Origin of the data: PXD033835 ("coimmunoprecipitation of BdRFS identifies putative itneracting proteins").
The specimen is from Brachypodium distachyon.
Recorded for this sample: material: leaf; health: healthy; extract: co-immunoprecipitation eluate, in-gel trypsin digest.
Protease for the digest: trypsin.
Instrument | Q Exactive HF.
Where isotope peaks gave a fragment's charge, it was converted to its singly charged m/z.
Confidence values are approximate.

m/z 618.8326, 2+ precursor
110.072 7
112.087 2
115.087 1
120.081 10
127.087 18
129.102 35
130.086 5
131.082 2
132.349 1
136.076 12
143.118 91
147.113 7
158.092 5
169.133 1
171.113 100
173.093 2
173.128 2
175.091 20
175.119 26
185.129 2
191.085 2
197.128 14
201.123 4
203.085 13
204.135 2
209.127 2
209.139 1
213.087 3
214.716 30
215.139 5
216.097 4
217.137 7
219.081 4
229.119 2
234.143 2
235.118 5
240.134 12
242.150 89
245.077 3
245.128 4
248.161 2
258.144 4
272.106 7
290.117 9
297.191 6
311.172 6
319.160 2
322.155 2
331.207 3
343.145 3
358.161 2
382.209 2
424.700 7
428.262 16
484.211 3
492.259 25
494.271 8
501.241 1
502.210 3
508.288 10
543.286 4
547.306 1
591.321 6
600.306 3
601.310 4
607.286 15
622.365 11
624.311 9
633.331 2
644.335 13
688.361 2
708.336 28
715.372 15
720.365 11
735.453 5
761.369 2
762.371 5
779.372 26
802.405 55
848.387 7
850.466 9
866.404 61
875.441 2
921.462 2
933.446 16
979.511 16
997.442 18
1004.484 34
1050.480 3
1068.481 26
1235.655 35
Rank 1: GSIEDIKYVGR, 0.90
Chemical formula: C54H89N15O18
Theoretical neutral mass: 1235.6510 Da
Error: -0.3 ppm
Matched intensity: 11%
From protein: 2-oxoglutarate dehydrogenase, mitochondrial (LOC100839262, I1IX47)
Location: 971-981
Species: Brachypodium distachyon
Residues whose order the peaks leave open: G1-I3, V9-G10
Fragment ions:
m/z 175.119: y1
m/z 979.511: y8
m/z 136.076: imm(Y)
m/z 240.134: b3-H2O
m/z 622.365: y5
m/z 850.466: y7
m/z 494.271: y4
m/z 158.092: y1-NH3
m/z 735.453: y6
m/z 258.144: b3
m/z 331.207: y3
m/z 484.211: b5-H2O
m/z 502.210: b5
m/z 112.087: imm(R-NH3)